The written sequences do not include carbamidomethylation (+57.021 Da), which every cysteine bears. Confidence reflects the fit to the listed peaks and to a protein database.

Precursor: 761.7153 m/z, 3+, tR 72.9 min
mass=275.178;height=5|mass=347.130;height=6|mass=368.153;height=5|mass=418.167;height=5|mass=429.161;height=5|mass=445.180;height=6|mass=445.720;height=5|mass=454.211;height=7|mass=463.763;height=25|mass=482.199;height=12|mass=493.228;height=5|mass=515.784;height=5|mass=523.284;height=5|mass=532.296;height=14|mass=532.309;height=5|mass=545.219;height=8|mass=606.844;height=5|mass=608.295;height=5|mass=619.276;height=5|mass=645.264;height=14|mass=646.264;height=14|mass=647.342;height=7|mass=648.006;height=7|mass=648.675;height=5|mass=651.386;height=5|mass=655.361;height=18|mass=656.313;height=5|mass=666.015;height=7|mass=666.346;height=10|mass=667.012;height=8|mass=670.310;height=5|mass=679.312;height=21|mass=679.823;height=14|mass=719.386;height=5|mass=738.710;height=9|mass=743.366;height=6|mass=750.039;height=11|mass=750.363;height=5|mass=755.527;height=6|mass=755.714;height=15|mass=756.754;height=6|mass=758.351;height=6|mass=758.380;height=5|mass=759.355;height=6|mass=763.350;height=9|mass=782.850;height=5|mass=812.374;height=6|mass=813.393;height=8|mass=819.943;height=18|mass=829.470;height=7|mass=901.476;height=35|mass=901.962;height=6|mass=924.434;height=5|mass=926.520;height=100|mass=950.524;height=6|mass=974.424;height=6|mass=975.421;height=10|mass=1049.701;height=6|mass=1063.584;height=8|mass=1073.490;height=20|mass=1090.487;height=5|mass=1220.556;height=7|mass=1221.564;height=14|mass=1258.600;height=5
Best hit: ATDGHYITDVFHPGLQGWIR
Probability correct: 45%
Not ruled out: ATDGHYITDVFHPGLQGWLR (prob. 45%)
Leucine and isoleucine cannot be told apart here.
Precursor neutral mass: 2282.124 Da
Matched peaks, taking the likeliest candidate:
mass=275.178;height=5 n/a|mass=347.130;height=6 n/a|mass=368.153;height=5 n/a|mass=418.167;height=5 n/a|mass=429.161;height=5 n/a|mass=445.180;height=6 n/a|mass=445.720;height=5 n/a|mass=454.211;height=7 n/a|mass=463.763;height=25 y8^2+|mass=482.199;height=12 b5|mass=493.228;height=5 int(YITD)|mass=515.784;height=5 n/a|mass=523.284;height=5 n/a|mass=532.296;height=14 y9^2+|mass=532.309;height=5 n/a|mass=545.219;height=8 n/a|mass=606.844;height=5 n/a|mass=608.295;height=5 n/a|mass=619.276;height=5 n/a|mass=645.264;height=14 b6|mass=646.264;height=14 n/a|mass=647.342;height=7 n/a|mass=648.006;height=7 n/a|mass=648.675;height=5 n/a|mass=651.386;height=5 n/a|mass=655.361;height=18 y11^2+|mass=656.313;height=5 n/a|mass=666.015;height=7 y17^3+|mass=666.346;height=10 y17^3+ iso1|mass=667.012;height=8 n/a|mass=670.310;height=5 b12-H2O^2+|mass=679.312;height=21 b12^2+|mass=679.823;height=14 n/a|mass=719.386;height=5 n/a|mass=738.710;height=9 n/a|mass=743.366;height=6 n/a|mass=750.039;height=11 n/a|mass=750.363;height=5 n/a|mass=755.527;height=6 n/a|mass=755.714;height=15 parent-H2O^3+|mass=756.754;height=6 n/a|mass=758.351;height=6 b7|mass=758.380;height=5 n/a|mass=759.355;height=6 n/a|mass=763.350;height=9 n/a|mass=782.850;height=5 n/a|mass=812.374;height=6 n/a|mass=813.393;height=8 n/a|mass=819.943;height=18 y14^2+|mass=829.470;height=7 y7|mass=901.476;height=35 y15^2+|mass=901.962;height=6 n/a|mass=924.434;height=5 n/a|mass=926.520;height=100 y8|mass=950.524;height=6 n/a|mass=974.424;height=6 b9|mass=975.421;height=10 n/a|mass=1049.701;height=6 n/a|mass=1063.584;height=8 y9|mass=1073.490;height=20 b10|mass=1090.487;height=5 n/a|mass=1220.556;height=7 b11|mass=1221.564;height=14 n/a|mass=1258.600;height=5 n/a

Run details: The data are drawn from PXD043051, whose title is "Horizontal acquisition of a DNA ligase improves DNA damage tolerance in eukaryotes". The sample comes from Adineta vaga. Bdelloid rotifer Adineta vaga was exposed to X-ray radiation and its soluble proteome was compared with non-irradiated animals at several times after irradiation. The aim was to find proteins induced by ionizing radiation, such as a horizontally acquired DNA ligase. Conditions of this sample: material: whole animal soluble protein extract. The peptides result from digestion with trypsin. Acquisition instrument: timsTOF Pro.